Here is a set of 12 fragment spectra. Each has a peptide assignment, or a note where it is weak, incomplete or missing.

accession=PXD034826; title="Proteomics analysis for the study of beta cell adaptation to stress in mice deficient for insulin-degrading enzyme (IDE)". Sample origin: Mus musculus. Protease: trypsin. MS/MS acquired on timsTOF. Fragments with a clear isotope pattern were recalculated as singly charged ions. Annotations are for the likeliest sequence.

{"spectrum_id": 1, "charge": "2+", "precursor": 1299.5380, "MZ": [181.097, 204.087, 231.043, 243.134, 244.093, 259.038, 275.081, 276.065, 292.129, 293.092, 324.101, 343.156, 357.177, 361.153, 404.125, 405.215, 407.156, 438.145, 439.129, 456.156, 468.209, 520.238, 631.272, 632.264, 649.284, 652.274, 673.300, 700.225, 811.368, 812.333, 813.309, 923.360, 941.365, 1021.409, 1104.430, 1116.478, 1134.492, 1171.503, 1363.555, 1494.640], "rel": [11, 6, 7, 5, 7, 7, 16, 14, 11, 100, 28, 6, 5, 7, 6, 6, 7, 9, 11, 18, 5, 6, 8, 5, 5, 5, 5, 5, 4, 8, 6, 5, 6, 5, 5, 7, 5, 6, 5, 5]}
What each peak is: 243.13: int. LE, 244.09: int. DQ, 275.08: y2-H2O, 276.07: y2-NH3, 292.13: int. YQ, 293.09: y2, 324.10: int. YC(cam), 361.15: int. SIC(cam), 404.13: int. DQC(cam), 405.22: int. LYQ, 438.15: y3-H2O, 439.13: y3-NH3, 456.16: y3, 673.30: b6, 700.23: y5, 813.31: y6, 923.36: y7-H2O, 941.37: y7, 1021.41: b9, 1104.43: y8, 1116.48: b10-H2O, 1134.49: b10, 1363.56: b12-H2O, 1494.64: b13
Sequence: GIVDQC(cam)C(cam)TSIC(cam)SLYQLEN(deam)YC(cam)N [probable, 90%]
Chemical formula: C106H164N28O40S4; Theoretical neutral mass: 2597.0542 Da; Error: +2.8 ppm; Backbone bonds with an ion: 9 of 20; Observed mass: 2597.061 Da; Residues the ladder does not order: G1-C6, C7-S9, C11-L13, E17-N18, C20-N21

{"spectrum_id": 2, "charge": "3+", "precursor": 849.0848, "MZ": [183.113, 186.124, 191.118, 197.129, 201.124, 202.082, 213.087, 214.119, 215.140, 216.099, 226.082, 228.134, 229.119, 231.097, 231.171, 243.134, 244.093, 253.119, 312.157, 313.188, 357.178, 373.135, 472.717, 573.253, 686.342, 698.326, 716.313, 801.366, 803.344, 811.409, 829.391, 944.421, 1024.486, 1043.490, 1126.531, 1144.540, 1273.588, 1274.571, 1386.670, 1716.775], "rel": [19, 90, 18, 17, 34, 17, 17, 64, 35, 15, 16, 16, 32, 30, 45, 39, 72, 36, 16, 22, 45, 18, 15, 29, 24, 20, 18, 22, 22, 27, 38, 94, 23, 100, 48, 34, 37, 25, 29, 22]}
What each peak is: 183.11: int. VT-H2O, 201.12: int. VT, 202.08: int. SN, 213.09: int. TE-H2O, 215.14: a2, 216.10: int. NE-CO, 226.08: int. NE-H2O, 229.12: int. DL, 231.10: int. TE, 231.17: y2, 243.13: b2, 244.09: int. NE, 357.18: int. LDQ, 373.14: int. NEE, 472.72: b8++, 716.31: b6, 829.39: b7, 944.42: b8, 1043.49: b9, 1126.53: b10-H2O, 1144.54: b10, 1273.59: b11, 1386.67: b12, 1716.78: b15
Sequence: LEDKDDLDVTELSNEELLDQLV [probable, 90%]
Chemical formula: C108H177N25O45; Theoretical neutral mass: 2544.2330 Da; Error: -0.2 ppm; Backbone bonds with an ion: 10 of 21; Observed mass: 2544.233 Da; Residues the ladder does not order: L1-E2, D3-D6, S13-E15, E16-Q20, L21-V22

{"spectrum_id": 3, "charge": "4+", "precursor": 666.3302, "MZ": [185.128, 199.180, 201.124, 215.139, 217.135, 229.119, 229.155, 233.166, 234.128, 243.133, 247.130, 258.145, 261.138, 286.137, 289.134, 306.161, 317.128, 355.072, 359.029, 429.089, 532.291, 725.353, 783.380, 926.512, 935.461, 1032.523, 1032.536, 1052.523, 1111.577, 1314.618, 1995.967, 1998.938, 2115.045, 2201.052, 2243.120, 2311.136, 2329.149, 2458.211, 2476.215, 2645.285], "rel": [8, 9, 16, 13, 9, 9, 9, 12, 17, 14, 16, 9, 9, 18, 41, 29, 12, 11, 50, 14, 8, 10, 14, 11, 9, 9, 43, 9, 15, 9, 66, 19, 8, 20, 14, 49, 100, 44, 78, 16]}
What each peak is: 289.13: y2-NH3, 306.16: y2, 1052.52: b10, 1111.58: y9
Sequence: HQASLGRSQSFSHQQPSRSHLMR [unlikely, 20%] / WFSQGSRPFIFQEVIDLGGEAIK and a calcium ion in place of two protons (+37.947 Da), position not fixed by the fragments [unlikely, 5%]
Observed mass: 2661.292 Da

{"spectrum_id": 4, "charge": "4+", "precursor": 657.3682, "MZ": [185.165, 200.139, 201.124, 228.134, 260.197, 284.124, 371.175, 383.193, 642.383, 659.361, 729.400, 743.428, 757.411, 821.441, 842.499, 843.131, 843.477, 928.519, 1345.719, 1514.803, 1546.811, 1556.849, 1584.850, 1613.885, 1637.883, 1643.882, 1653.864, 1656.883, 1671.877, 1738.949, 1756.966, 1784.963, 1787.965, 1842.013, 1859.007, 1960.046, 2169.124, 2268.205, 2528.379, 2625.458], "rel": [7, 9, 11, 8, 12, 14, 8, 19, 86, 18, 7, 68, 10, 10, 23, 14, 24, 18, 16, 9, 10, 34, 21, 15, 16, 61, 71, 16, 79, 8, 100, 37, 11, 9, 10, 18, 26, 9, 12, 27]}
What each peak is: nothing assigned
Sequence: not identified
Observed mass: 2625.444 Da

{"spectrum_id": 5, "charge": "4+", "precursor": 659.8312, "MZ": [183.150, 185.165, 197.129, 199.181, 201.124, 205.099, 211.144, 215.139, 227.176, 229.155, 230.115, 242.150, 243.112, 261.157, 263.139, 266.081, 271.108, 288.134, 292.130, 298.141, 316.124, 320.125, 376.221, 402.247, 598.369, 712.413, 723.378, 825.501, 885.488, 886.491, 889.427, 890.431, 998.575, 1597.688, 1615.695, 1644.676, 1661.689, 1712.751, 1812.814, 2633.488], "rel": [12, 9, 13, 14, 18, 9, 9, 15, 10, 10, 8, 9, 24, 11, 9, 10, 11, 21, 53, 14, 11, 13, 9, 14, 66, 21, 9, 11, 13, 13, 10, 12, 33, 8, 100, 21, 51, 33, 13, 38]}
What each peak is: 205.10: b2, 402.25: y3, 598.37: y5, 712.41: y6, 825.50: y7, 1597.69: b14-H2O, 1615.70: b14, 1712.75: b15
Sequence: FGNPLLVQDVESYDPVLNPVLNR + a calcium ion in place of two protons (+37.947 Da) (site open) [possible, 40%]
Observed mass: 2635.296 Da

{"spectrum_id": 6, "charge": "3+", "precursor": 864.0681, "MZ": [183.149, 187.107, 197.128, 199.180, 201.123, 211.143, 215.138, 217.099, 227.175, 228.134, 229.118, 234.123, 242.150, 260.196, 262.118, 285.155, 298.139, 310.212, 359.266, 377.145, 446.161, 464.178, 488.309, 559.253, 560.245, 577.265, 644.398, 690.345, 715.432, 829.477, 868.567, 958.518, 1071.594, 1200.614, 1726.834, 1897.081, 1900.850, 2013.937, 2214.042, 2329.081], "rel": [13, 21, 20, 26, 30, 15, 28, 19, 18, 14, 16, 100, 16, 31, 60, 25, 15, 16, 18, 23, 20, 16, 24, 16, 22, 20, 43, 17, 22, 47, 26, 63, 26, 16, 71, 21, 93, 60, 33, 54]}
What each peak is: 199.18: int. LI-CO, 201.12: int. SL, 227.18: int. LI, 228.13: int. AGV, 229.12: int. VE, 234.12: a2, 260.20: y2, 262.12: b2, 359.27: y3, 377.15: b3, 446.16: b4-H2O, 464.18: b4, 488.31: y4, 559.25: b5-H2O, 577.27: b5, 644.40: y6, 690.35: b6, 715.43: y7, 829.48: y8, 958.52: y9, 1071.59: y10, 1900.85: y17, 2013.94: y18, 2214.04: y20, 2329.08: y21
Sequence: NFDSLISSNC(cam)TEELENAGVEVLK and a sodium ion in place of a proton (+21.982 Da), position not fixed by the fragments [probable, 90%]
Observed mass: 2589.182 Da

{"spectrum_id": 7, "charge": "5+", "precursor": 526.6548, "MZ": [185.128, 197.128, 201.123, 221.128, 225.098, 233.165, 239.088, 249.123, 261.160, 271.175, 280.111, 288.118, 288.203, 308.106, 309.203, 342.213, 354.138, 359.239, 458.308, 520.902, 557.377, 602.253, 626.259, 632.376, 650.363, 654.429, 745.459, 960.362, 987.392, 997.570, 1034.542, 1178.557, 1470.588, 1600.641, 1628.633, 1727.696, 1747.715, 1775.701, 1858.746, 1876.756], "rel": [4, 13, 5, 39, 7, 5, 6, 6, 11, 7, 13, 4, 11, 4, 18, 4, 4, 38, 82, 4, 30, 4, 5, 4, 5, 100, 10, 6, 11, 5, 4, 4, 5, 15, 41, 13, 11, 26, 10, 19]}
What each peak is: 185.13: int. AI, 197.13: int. VP, 201.12: int. LS, 221.13: a2, 225.10: int. SH, 249.12: b2, 271.18: y2-NH3, 288.12: int. TGE, 288.20: y2, 342.21: y3-NH3, 354.14: int. SHE, 359.24: y3, 458.31: y4, 557.38: y5, 602.25: b5, 654.43: y6, 1470.59: b13-H2O, 1747.72: b16, 1858.75: b17-H2O, 1876.76: b17
Sequence: TFSHELSDFGLESTTGEVPVVAIR and a calcium ion in place of two protons (+37.947 Da), position not fixed by the fragments [possible, 40%]
Observed mass: 2628.238 Da

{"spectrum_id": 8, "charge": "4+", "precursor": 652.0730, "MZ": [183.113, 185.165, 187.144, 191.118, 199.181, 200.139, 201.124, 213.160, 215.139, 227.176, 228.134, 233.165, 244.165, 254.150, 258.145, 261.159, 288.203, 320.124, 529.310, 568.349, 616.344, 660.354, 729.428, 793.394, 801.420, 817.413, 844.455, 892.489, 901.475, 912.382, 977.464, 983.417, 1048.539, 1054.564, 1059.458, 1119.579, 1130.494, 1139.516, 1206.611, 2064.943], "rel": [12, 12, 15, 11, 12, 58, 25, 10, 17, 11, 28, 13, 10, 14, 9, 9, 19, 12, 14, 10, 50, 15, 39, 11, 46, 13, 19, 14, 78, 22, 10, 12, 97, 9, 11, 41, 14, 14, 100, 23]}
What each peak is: 183.11: int. SI-H2O, 199.18: int. IL-CO, 200.14: a2, 201.12: int. SI, 227.18: int. IL, 228.13: b2, 233.17: int. FL-CO, 261.16: int. FL, 320.12: int. FGD, 529.31: y4, 616.34: y5, 660.35: y12++, 729.43: y6, 793.39: y21+++, 844.46: y7, 901.48: y8, 1048.54: y9, 1119.58: y10, 1139.52: b10, 1206.61: y11, 2064.94: y18
Sequence: (cam)-VASILHDDC(cam)AFLSAFGDLSKPER [unlikely, 25%] / VASILH(cam)DDC(cam)AFLSAFGDLSKPER [unlikely, 15%] / VASILHDD(cam)C(cam)AFLSAFGDLSKPER [unlikely, 10%] / VASILHD(cam)DC(cam)AFLSAFGDLSKPER [unlikely, 10%]
Observed mass: 2604.263 Da

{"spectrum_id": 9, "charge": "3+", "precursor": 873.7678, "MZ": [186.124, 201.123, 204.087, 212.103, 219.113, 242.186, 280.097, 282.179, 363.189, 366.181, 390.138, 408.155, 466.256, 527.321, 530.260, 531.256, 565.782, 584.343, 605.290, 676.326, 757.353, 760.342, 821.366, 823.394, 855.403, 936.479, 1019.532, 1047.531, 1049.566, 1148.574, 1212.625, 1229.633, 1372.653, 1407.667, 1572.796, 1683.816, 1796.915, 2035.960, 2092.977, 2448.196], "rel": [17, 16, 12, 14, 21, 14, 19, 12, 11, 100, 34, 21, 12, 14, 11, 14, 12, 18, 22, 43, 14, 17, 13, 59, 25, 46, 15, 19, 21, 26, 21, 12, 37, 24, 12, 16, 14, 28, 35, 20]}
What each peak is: 201.12: int. TV, 212.10: int. PN, 219.11: int. FA, 242.19: int. LK, 363.19: y3, 565.78: b10-H2O++, 584.34: b5, 605.29: y5, 676.33: y6, 823.39: y7, 936.48: y8, 1019.53: a9, 1047.53: b9, 1049.57: y9, 1148.57: b10, 1212.63: y10, 1229.63: b11-H2O, 1372.65: y11, 1407.67: b12, 1572.80: y13, 1683.82: b14, 1796.92: b15, 2035.96: y17
Sequence: (cam)-AVLKDPNDHTVC(cam)YLLFANQSEK [likely, 65%] / AVLKDPNDH(cam)TVC(cam)YLLFANQSEK [unlikely, 5%]
Observed mass: 2618.282 Da

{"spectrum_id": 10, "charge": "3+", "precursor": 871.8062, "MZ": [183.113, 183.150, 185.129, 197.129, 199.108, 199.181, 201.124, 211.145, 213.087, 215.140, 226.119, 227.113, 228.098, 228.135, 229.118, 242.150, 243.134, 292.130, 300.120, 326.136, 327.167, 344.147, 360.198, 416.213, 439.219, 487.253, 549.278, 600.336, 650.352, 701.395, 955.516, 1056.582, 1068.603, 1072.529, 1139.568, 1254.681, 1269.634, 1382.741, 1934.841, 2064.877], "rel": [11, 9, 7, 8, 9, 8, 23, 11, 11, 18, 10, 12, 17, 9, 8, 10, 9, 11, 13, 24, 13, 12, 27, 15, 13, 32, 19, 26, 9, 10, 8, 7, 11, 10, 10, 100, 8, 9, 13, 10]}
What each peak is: 183.11: int. TV-H2O, 185.13: int. AL, 199.11: int. PT, 201.12: int. TV, 226.12: int. QP, 228.10: b2-H2O, 228.14: int. NL, 229.12: int. LD, 242.15: int. LQ, 292.13: int. YQ, 327.17: b3-H2O, 360.20: y3, 416.21: b4, 487.25: b5, 600.34: b6, 701.40: y6, 955.52: b9, 1056.58: y10, 1068.60: b10, 1254.68: y12, 1382.74: y13
Sequence: (cam)-STVAALLQNLYQPTGGQLLLDGQR [possible, 40%]
Observed mass: 2612.397 Da

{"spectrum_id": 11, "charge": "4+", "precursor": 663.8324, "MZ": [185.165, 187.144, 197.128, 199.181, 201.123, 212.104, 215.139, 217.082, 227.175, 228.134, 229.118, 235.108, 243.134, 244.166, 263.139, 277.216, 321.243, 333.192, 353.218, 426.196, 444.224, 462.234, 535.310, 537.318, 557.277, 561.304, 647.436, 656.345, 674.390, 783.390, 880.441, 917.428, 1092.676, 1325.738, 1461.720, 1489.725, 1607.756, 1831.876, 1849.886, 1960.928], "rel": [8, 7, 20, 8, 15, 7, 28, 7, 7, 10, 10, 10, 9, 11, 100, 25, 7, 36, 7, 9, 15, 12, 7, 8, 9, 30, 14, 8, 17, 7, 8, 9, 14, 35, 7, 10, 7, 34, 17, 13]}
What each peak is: 215.14: a2, 243.13: b2, 333.19: y2, 444.22: y3-H2O, 462.23: y3, 561.30: y4, 674.39: y5, 1489.73: b13-H2O, 1831.88: b16-H2O, 1849.89: b16, 1960.93: b17-H2O
Sequence: ELLNSIELTQNTLINDELVEWK, carrying a calcium ion in place of two protons (+37.947 Da) at an undetermined site [possible, 40%]
Observed mass: 2651.300 Da

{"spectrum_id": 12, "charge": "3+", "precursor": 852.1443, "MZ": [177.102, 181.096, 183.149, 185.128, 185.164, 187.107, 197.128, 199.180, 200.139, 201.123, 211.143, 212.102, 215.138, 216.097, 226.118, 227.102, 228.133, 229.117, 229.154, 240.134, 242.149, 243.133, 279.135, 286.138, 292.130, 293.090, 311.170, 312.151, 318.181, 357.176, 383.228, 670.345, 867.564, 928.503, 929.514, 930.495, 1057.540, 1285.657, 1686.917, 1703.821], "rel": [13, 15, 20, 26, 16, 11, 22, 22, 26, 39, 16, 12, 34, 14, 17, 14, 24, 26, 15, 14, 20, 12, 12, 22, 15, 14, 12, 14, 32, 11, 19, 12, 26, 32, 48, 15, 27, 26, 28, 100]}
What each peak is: 185.13: b2, 670.35: y5, 1686.92: y15
Sequence: ALLDTLQLGPDALTVHLIH(cam)EVTK [unlikely, 25%] / ALLDTLQLGPDALTVHLIHE(cam)VTK [unlikely, 10%]
Observed mass: 2553.411 Da